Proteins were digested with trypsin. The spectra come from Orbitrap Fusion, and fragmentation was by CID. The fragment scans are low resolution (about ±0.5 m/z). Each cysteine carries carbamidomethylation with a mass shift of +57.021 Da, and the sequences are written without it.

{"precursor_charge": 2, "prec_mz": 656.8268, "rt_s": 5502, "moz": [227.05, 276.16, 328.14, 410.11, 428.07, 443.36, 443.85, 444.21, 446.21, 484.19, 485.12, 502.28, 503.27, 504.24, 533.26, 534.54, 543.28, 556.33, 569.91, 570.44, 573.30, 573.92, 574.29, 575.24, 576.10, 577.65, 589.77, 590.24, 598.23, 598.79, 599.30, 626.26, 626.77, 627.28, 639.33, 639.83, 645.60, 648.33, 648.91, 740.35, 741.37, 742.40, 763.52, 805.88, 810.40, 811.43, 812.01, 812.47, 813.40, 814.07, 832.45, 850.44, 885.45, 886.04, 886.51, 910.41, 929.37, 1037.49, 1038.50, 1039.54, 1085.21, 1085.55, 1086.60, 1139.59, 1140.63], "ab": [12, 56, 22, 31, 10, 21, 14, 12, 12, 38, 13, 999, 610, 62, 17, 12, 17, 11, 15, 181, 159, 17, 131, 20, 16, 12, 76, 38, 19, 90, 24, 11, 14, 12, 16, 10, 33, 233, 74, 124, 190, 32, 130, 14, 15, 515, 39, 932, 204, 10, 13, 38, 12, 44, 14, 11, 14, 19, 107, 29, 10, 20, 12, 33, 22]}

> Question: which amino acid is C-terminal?
Valine, written V.

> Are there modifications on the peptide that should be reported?
No modification to report.

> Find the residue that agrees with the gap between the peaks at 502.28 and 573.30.
That is a gap of 71.02, so it matches alanine (A) (residue mass 71.04).

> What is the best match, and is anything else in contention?
DINHFLAPETGV
Assignment confidence: 0.99

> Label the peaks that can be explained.
502.28 y5 | 811.43 b7 | 573.30 y6 | 740.35 b6 | 276.16 y3 | 484.19 y5-H2O | 485.12 y5-H2O isotope